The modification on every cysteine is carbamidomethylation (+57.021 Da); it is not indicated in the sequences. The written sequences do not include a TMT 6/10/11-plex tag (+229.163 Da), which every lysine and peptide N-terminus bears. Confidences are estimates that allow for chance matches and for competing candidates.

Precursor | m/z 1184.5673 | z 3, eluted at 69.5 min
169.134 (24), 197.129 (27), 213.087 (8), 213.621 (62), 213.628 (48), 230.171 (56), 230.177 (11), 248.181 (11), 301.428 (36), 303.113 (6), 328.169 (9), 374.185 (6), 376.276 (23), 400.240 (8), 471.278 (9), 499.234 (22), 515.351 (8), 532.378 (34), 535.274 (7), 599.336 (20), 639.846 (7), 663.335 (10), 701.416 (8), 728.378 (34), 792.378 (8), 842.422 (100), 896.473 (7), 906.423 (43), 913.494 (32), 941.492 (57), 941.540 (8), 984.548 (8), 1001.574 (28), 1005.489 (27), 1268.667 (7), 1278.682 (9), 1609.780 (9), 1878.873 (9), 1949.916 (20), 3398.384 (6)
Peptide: M(+15.99)SAQENVPVMNGVAGPDSEDYNPWADRK (high, 90%)
Molecular formula: C146[13C]8H237N39[15N]2O51S2
Theoretical neutral mass: 3550.6863 Da
Precursor mass error: -1.7 ppm
Explained intensity: 67%
Backbone bonds with an ion: 12 of 27
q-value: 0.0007
Protein match: BAR/IMD domain-containing adapter protein 2 (Baiap2, Q8BKX1)
Residues: 291-318
Protein's organism: Mus musculus
Precursor neutral mass: 3550.680 Da
What each peak is:
169.134 24 ?
197.129 27 ?
213.087 8 ?
213.621 62 ?
213.628 48 ?
230.171 56 intact tag
230.177 11 ?
248.181 11 ?
301.428 36 ?
303.113 6 internal MNG
328.169 9 internal PVM
374.185 6 ?
376.276 23 y(1)
400.240 8 b(2)-CH4SO
471.278 9 b(3)-CH4SO
499.234 22 internal PVMNG
515.351 8 y(2)-NH3
532.378 34 y(2)
535.274 7 b(3)
599.336 20 b(4)-CH4SO
639.846 7 y(8)++
663.335 10 b(4)
701.416 8 y(4)-NH3
728.378 34 b(5)-CH4SO
792.378 8 b(5)
842.422 100 b(6)-CH4SO
896.473 7 ?
906.423 43 b(6)
913.494 32 ?
941.492 57 b(7)-CH4SO
941.540 8 ?
984.548 8 y(6)-NH3
1001.574 28 y(6)
1005.489 27 b(7)
1268.667 7 ?
1278.682 9 y(8)
1609.780 9 y(11)
1878.873 9 y(14)
1949.916 20 y(15)
3398.384 6 ?

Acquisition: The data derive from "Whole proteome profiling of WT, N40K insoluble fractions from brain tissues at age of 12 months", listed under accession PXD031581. The sample derives from Mus musculus. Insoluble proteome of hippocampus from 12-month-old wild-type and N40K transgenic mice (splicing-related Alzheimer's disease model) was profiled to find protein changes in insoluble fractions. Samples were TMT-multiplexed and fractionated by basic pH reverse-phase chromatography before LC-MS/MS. The sample: run type: fraction series; material: hippocampus; time: 12 months of age; extract: RIPA-insoluble fraction (8 M urea, 2% SDS); tmt mix: wild type and N40K transgenic; fraction: 34. Enzyme: trypsin. Instrument: Q Exactive HF, HCD.